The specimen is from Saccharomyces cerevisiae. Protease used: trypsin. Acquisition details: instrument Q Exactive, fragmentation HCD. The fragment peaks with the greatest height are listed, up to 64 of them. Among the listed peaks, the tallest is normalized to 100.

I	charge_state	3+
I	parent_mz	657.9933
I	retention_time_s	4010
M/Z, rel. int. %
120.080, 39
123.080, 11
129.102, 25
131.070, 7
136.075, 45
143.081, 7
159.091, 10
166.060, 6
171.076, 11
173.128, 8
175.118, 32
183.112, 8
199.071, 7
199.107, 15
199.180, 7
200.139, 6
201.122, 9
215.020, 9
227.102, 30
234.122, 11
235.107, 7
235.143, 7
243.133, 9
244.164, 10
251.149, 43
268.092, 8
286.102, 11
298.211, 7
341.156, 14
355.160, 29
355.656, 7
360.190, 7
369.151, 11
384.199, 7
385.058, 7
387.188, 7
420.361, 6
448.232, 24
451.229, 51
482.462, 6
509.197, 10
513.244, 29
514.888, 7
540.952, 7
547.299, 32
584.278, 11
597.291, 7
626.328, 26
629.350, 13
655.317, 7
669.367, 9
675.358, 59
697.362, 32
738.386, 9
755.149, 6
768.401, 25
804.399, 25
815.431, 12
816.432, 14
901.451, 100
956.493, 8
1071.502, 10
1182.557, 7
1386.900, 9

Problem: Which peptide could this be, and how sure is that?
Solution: LHFDIAASTDPEQVC(+57.02)IR
Match probability: 99%
Next best: none

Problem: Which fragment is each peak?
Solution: 901.45 is y7, 675.36 is y5, 451.23 is y7(2+), 251.15 is b2, 120.08 is imm. F, 547.30 is y4, 697.36 is b6, 175.12 is y1, 227.10 is int. PE, 355.16 is int. PEQ, 513.24 is b4, 626.33 is b5, 768.40 is b7, 804.40 is y6, 448.23 is y3, 199.11 is int. PE-CO, 1071.50 is b10, 669.37 is a6, 143.08 is int. AA

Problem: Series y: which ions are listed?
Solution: y1, y3, y4, y5, y6 and y7.

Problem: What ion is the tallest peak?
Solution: At m/z 901.451 the ion is y7, which denotes the last 7 residues (PEQVCIR), charge 1+.